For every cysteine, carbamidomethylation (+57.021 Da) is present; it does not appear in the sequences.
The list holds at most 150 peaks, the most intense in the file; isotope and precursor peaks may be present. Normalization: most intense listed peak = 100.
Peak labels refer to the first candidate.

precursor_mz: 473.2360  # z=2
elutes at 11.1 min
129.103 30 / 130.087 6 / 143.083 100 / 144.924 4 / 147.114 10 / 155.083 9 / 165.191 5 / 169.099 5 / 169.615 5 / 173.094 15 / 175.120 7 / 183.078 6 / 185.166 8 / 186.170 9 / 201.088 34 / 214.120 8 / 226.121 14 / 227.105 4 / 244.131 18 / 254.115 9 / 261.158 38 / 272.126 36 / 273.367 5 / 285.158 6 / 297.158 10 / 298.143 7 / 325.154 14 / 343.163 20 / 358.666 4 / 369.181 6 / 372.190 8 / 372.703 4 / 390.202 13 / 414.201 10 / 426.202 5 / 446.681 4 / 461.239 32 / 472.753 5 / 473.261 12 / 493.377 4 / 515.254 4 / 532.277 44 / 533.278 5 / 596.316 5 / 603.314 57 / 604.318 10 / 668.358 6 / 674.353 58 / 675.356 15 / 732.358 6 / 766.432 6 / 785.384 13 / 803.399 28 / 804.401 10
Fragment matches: 147.11 -> y1, 261.16 -> y2, 390.20 -> y3, 461.24 -> y4, 532.28 -> y5, 603.31 -> y6, 674.35 -> y7, 803.40 -> y8, 143.08 -> b2, 272.13 -> b3, 343.16 -> b4, 414.20 -> b5, 129.10 -> y1-H2O, 130.09 -> y1-NH3, 372.19 -> y3-H2O, 515.25 -> y5-NH3, 785.38 -> y8-H2O, 254.12 -> b3-H2O, 325.15 -> b4-H2O, 244.13 -> a3, 173.09 -> internal AE-CO, 183.08 -> internal AE-H2O, 201.09 -> internal AE, 214.12 -> internal AAA, 285.16 -> internal AAAA, 533.28 -> y5 iso1, 604.32 -> y6 iso1, 675.36 -> y7 iso1, 804.40 -> y8 iso1
Assignment: AAEAAAAENK [firm, 99%]
PTMs: none
Calculated monoisotopic mass: 944.4563 Da
Precursor mass error: +1.2 ppm
Intensity explained: 80%
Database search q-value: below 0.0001
Source protein: BRCA2-interacting transcriptional repressor EMSY (LOC113493186, A0A7E5VEX5)
Location: 116-125
Organism: Trichoplusia ni
Order not fixed by the main ion series: none

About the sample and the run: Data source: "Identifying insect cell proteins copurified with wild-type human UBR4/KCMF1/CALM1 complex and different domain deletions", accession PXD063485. Material from Trichoplusia ni was analysed. Sample conditions: strain: High Five cells; material: purified recombinant human UBR4/KCMF1/CALM1 complex with copurified insect proteins; extract: HisTrap affinity and size-exclusion purification. The protein sample was treated with trypsin for digestion. Instrument = Orbitrap Exploris 480; fragmentation = HCD.